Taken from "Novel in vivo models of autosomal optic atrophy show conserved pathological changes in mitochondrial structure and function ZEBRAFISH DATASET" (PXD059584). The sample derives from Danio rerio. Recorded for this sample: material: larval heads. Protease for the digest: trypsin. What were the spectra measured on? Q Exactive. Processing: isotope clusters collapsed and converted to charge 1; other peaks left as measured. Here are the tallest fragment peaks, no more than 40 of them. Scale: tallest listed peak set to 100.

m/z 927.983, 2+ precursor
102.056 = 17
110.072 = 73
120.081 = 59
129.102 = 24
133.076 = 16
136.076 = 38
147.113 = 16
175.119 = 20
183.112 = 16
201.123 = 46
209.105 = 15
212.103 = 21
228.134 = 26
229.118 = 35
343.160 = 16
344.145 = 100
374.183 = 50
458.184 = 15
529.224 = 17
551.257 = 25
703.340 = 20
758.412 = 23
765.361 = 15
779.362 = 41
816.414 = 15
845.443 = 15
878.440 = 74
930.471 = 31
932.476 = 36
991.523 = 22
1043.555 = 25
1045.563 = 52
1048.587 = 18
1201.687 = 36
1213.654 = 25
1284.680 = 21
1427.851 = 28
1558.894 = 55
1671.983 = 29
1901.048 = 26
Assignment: IDDLNAGLLNLSELHAF [very high, 99%]
Theoretical neutral mass: 1853.9523 Da | Explained intensity: 48% | Neutral mass: 1853.951 Da | Stretches of unproven order: I1-D2, L4-N5, G7-L8, S12-L14, H15-A16
Marked peaks: b3 (344.145), imm. H (110.072), imm. F (120.081), y3 (374.183), a2 (201.123), b2 (229.118), y8 (930.471), int(LN) (228.134), y11 (1213.654), y9 (1043.555), y12 (1284.680), y6 (703.340), imm. E (102.056), int(DLN) (343.160), int(HA) (209.105), int(DDLN) (458.184), y7 (816.414), b16 2+ (845.443)